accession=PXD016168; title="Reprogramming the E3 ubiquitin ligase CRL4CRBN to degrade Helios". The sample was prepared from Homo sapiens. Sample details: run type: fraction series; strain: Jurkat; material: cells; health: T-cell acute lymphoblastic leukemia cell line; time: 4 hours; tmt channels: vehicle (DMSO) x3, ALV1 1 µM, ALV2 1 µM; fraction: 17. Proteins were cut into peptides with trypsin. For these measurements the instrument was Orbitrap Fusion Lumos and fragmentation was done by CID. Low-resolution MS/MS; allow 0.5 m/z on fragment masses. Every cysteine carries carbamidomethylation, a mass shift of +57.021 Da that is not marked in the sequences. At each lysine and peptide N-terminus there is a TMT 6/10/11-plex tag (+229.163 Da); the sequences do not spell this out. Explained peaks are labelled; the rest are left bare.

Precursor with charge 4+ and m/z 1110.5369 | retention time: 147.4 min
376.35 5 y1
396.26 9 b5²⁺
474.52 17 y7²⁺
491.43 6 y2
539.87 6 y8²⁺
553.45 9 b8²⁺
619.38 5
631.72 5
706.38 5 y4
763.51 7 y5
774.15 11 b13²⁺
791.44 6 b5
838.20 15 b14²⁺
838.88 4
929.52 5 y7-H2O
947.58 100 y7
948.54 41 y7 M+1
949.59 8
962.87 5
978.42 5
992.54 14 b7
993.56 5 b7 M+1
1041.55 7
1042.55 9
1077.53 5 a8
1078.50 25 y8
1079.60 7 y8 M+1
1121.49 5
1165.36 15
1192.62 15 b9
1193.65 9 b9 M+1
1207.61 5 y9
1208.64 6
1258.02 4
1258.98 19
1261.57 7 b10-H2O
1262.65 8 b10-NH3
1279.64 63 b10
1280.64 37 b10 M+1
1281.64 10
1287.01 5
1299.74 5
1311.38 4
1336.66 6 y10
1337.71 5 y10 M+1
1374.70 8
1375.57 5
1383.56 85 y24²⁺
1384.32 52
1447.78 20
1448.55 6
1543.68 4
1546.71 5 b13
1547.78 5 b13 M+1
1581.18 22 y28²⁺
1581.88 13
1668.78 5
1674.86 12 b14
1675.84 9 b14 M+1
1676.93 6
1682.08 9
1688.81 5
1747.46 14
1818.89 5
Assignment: NQM[+15.9949]GDSNISSPGLQPSTQLSNLGSTETLEEMPSGSQDK
Certainty: 0.90
Other possibilities: none
Modifications: oxidation on M3; Molecular formula: C176[13C]8H302N48[15N]2O72S2; Precursor mass error: +0.6 ppm; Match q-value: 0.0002; Organism: Homo sapiens; Observed mass: 4438.118 Da